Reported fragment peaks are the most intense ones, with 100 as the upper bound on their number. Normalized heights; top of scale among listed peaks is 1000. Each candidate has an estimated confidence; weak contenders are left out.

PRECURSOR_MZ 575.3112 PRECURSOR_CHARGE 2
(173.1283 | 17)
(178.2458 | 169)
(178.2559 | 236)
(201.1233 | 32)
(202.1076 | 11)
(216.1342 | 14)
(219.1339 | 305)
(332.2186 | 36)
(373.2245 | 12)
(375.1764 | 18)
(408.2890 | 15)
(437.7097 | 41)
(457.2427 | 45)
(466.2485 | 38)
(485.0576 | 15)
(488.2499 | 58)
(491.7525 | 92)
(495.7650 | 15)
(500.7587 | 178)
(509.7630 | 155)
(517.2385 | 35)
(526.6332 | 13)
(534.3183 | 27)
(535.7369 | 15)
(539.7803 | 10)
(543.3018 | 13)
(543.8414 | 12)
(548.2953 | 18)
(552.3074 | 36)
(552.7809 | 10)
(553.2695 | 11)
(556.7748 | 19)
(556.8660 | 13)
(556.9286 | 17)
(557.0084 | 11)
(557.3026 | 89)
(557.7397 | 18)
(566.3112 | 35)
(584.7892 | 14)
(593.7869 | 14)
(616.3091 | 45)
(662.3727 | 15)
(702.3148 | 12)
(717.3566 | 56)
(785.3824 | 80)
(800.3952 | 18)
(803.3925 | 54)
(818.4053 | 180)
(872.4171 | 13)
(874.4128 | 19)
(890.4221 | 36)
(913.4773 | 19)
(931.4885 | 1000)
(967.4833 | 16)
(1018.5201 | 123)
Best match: KPFDQTTISL (confidence 99%)
Modified residues: none
Chemical formula: C52H84N12O17
Mass error: +0.1 ppm
Explained intensity: 66%
Source protein: Calponin-3 (CNN3, Q15417)
Organism: Homo sapiens
Observed mass: 1148.608 Da
Order not fixed by the main ion series: K1-F3
Peak identities:
- 201.1233: y2-18
- 219.1339: y2
- 332.2186: y3
- 373.2245: b3
- 457.2427: b8-18^2
- 466.2485: b8^2
- 488.2499: b4
- 500.7587: b9-18^2
- 509.7630: b9^2
- 534.3183: y5
- 566.3112: parent-18^2
- 616.3091: b5
- 662.3727: y6
- 717.3566: b6
- 800.3952: b7-18
- 818.4053: b7
- 913.4773: b8-18
- 931.4885: b8
- 1018.5201: b9

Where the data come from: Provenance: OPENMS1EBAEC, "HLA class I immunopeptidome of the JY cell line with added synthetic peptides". Sample origin: Homo sapiens. HLA class I peptides from JY cells, spiked with synthetic peptides; DDA LC-MS/MS with precursor range 400-650 m/z. Conditions of this sample: strain: JY cell line. No protease digestion was performed before the peptides were measured. Spectra were acquired by CID fragmentation.